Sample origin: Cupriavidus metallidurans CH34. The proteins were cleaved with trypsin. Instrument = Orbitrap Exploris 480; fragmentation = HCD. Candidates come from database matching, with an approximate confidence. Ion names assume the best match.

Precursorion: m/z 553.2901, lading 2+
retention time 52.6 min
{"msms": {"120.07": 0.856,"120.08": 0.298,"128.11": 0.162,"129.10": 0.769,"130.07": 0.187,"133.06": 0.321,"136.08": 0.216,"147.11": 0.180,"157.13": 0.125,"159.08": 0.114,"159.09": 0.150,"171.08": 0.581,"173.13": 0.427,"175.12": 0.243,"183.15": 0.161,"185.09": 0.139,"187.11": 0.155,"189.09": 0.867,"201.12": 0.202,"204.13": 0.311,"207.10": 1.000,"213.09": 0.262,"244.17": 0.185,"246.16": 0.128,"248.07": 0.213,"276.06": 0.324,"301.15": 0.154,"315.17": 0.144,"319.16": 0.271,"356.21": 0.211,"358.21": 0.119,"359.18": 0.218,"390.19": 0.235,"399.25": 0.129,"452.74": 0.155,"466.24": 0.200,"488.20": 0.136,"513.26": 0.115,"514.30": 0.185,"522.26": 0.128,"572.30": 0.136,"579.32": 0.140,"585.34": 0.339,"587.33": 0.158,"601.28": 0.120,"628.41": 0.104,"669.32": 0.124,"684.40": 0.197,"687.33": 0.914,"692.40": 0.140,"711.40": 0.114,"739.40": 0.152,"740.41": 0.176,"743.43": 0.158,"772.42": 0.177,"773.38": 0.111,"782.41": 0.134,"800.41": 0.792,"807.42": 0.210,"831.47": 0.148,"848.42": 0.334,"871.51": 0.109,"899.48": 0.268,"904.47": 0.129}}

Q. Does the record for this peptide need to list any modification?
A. Negative.

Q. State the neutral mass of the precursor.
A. Evaluating 2 × (m/z − 1.00728) gives 1104.566 Da.

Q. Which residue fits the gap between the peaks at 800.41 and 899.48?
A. The residue matching the gap of 99.07 is valine (V), residue mass 99.07.

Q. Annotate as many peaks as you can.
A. {"y1": 120.07, "y2-H2O": 189.09, "y2": 207.10, "b3": 315.17, "b6": 572.30, "b7-H2O": 669.32, "b7": 687.33, "a8": 772.42, "b8-H2O": 782.41, "b8": 800.41, "b9": 899.48}

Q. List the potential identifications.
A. KADGSLDLVST, almost certain

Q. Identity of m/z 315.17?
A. The signal at m/z 315.17 corresponds to b3, namely the first 3 residues (KAD), charge 1+.

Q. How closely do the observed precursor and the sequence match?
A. m/z (calc) = 553.2904; error = -0.6 ppm.